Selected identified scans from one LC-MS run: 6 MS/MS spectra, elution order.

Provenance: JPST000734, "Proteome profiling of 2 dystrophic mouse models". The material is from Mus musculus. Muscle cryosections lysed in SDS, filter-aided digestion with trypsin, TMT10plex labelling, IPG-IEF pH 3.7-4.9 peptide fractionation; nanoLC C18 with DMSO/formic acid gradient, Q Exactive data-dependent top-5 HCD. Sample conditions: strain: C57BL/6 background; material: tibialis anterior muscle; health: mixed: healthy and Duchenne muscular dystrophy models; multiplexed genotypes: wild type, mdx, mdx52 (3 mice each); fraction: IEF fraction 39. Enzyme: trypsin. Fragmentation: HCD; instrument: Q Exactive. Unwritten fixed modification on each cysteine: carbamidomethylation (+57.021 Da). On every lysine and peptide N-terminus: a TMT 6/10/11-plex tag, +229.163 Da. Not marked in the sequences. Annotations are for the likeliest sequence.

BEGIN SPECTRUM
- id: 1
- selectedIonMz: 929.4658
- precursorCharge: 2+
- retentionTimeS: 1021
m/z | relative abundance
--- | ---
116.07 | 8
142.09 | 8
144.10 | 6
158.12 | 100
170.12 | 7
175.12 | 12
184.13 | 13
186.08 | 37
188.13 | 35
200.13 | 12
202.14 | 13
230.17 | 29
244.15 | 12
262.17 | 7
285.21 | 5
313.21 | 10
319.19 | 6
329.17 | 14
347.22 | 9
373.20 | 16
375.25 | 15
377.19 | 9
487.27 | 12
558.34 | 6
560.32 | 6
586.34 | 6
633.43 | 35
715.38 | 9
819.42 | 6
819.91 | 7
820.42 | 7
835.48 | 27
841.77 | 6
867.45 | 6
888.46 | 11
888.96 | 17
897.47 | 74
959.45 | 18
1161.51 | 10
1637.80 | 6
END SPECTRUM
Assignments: 175.12: y1, 633.43: y3, 835.48: y5, 487.27: b3-CH4SO, 586.34: b4-CH4SO, 715.38: b5-CH4SO, 959.45: b7-CH4SO, 1161.51: b9-CH4SO, 897.47: p-CH4SO++, 230.17: tag ion
Likeliest peptide: M(ox)SSVEEDSDTKR
Estimated confidence: 0.90

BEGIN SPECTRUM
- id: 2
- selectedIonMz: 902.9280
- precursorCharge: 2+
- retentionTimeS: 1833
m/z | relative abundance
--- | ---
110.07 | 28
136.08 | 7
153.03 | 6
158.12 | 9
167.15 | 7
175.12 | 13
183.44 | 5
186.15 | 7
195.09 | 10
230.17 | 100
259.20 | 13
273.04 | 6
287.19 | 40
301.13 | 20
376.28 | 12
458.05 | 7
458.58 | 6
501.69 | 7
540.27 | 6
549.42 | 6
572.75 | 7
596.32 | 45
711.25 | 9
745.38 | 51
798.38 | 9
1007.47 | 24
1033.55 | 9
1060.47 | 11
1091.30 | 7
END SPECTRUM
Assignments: 175.12: y1, 745.38: y7, 1007.47: y9, 287.19: b1, 596.32: b4, 798.38: b6, 1060.47: b8, 259.20: a1, 195.09: int HG, 301.13: int YH, 110.07: imm(H), 136.08: imm(Y), 230.17: tag ion
Likeliest peptide: GPPDSDFDGGVYHGR
Estimated confidence: 0.90

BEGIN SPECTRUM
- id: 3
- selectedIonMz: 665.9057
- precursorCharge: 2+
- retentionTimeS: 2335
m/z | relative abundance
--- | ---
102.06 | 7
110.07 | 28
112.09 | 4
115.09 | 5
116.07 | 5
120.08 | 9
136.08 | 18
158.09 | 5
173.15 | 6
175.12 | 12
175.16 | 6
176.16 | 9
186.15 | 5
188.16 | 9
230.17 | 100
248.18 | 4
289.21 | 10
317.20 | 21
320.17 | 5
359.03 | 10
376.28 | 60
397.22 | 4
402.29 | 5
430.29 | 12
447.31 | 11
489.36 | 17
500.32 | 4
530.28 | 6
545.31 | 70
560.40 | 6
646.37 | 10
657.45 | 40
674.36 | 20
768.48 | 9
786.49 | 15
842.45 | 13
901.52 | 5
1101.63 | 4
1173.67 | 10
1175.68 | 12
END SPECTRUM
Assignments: 376.28: y1, 489.36: y2, 560.40: y3, 657.45: y4, 786.49: y5, 901.52: y6, 317.20: b1, 430.29: b2, 545.31: b3, 674.36: b4, 842.45: b6, 768.48: y5-H2O, 289.21: a1, 402.29: a2, 646.37: a4, 102.06: imm(E), 230.17: tag ion
Likeliest peptide: SLDEPALK
Estimated confidence: 0.99

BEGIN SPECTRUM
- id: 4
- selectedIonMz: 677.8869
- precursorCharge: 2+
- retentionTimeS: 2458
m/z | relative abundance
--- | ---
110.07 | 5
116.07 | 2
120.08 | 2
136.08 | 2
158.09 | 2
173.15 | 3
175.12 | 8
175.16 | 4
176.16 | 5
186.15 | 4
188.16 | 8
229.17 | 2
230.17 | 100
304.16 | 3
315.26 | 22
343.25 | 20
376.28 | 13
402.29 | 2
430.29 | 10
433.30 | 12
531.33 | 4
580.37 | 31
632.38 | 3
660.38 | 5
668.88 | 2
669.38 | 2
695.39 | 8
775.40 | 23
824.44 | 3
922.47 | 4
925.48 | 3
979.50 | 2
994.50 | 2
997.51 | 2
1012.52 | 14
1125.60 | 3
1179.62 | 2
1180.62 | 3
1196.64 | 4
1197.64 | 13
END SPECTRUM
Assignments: 376.28: y1, 433.30: y2, 580.37: y3, 695.39: y4, 824.44: y5, 925.48: y6, 1012.52: y7, 343.25: b1, 430.29: b2, 531.33: b3, 660.38: b4, 775.40: b5, 922.47: b6, 979.50: b7, 994.50: y7-H2O, 315.26: a1, 402.29: a2, 632.38: a4, 668.88: p-H2O++, 120.08: imm(F), 230.17: tag ion, 669.38: p-H2O++ 13C
Likeliest peptide: ISTEDFGK
Estimated confidence: 0.99

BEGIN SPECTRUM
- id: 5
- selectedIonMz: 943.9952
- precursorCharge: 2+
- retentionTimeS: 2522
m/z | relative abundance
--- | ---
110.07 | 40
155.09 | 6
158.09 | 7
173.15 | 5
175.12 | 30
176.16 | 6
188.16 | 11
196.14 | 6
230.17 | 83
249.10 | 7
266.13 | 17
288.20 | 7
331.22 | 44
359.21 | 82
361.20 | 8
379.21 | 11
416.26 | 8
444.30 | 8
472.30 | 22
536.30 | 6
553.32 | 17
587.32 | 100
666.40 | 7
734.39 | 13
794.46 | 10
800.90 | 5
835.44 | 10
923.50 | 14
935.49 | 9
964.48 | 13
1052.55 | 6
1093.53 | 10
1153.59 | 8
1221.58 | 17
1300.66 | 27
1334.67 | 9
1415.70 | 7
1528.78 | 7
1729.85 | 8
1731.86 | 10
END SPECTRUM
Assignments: 175.12: y1, 288.20: y2, 416.26: y3, 553.32: y4, 666.40: y5, 794.46: y6, 923.50: y7, 1052.55: y8, 1153.59: y9, 1300.66: y10, 1415.70: y11, 1528.78: y12, 359.21: b1, 472.30: b2, 587.32: b3, 734.39: b4, 835.44: b5, 964.48: b6, 1093.53: b7, 1221.58: b8, 1334.67: b9, 158.09: y1-NH3, 536.30: y4-NH3, 331.22: a1, 444.30: a2, 935.49: p-NH3++, 266.13: int HQ, 379.21: int QIH, 110.07: imm(H), 230.17: tag ion
Likeliest peptide: ELDFTEEQIHQIR
Estimated confidence: 0.99

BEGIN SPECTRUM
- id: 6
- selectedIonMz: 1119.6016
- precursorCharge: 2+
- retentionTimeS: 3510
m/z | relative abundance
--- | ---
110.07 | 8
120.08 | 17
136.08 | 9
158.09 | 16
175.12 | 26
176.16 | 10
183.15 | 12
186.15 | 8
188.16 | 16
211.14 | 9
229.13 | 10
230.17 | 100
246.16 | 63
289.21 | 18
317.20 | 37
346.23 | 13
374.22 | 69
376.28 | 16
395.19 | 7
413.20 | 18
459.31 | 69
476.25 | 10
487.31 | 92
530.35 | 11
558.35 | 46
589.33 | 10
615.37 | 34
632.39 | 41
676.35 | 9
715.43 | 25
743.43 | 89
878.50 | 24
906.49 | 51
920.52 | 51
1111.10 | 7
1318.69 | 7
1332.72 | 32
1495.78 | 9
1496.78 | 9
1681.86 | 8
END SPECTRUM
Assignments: 175.12: y1, 246.16: y2, 476.25: y4, 589.33: y5, 920.52: y8, 1332.72: y12, 1495.78: y13, 317.20: b1, 374.22: b2, 487.31: b3, 558.35: b4, 615.37: b5, 743.43: b6, 906.49: b7, 1318.69: b11, 158.09: y1-NH3, 229.13: y2-NH3, 289.21: a1, 346.23: a2, 459.31: a3, 530.35: a4, 715.43: a6, 878.50: a7, 1111.10: p-NH3++, 183.15: int PL-CO, 211.14: int PL, 413.20: int PLSD, 120.08: imm(F), 136.08: imm(Y), 230.17: tag ion, 1496.78: y13 13C
Likeliest peptide: SGLAGQYPLSDFALLTEAR
Estimated confidence: 0.99